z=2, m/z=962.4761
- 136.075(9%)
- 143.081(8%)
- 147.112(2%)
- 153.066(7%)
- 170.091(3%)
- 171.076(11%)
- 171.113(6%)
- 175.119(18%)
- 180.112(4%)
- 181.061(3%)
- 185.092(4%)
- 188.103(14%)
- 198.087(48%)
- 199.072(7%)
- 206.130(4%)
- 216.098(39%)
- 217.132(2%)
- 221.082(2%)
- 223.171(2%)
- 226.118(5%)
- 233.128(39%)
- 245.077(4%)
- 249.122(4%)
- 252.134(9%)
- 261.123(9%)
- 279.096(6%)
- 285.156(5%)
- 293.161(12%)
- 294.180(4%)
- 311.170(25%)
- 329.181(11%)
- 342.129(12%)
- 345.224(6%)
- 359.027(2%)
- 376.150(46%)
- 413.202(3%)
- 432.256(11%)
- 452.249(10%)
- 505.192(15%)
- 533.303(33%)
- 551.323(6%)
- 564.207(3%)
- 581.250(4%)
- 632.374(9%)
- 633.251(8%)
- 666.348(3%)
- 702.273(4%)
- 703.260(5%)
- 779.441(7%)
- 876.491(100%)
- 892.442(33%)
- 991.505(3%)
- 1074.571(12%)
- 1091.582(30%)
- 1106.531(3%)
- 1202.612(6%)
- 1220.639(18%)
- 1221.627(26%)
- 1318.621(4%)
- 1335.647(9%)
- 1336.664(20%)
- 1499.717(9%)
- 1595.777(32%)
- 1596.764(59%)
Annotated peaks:
136.075	Imm-Y
171.113	int GI
175.119	y1
185.092	int SP
188.103	a2
198.087	b2-H2O
199.072	b2-NH3
216.098	b2
233.128	int PY-CO
245.077	int DE
261.123	int PY
279.096	int YD
311.170	b3-H2O
329.181	b3
345.224	y3
376.150	int PYD
432.256	y4
505.192	int PYDE
533.303	y5
632.374	y6
633.251	int PYDEQ
779.441	y7
876.491	y8
1091.582	y10
1202.612	y11-H2O
1220.639	y11
1318.621	y12-NH3
1335.647	y12
1595.777	y14
Top candidate: NTIPYDEQSPFVTSGIR (confident, 99%)
Mods: none
Formula: C85H130N22O29
Mass error: +0.1 ppm
Backbone bonds with an ion: 12 of 16
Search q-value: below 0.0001
Protein: Serine hydroxymethyltransferase (glyA, A0A0B6AKH7)
Protein's organism: Priestia megaterium
Order not fixed by the main ion series: N1-T2, P4-Y5, Q8-S9, G15-I16

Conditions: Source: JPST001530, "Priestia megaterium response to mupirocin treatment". Sample origin: Priestia megaterium NBRC 15308 = ATCC 14581. Proteolytic enzyme: trypsin. Note that the instrument was Q Exactive.